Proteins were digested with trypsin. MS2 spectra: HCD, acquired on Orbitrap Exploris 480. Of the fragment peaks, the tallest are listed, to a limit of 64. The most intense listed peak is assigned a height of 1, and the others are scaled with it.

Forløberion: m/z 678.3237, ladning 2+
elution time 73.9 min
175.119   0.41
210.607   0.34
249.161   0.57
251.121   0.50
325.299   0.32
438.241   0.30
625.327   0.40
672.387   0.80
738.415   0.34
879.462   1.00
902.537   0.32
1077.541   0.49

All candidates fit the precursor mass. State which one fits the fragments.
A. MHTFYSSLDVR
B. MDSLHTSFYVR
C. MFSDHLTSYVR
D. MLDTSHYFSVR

C, which is MFSDHLTSYVR. Compare the matched b and y ions: 1 for A, 1 for B, 5 for C and 1 for D.

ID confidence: high
Peaks accounted for: y1+ at 175.119, a2+ at 251.121, y7++ at 438.241, y5+ at 625.327, y6+ at 738.415, y9+ at 1077.541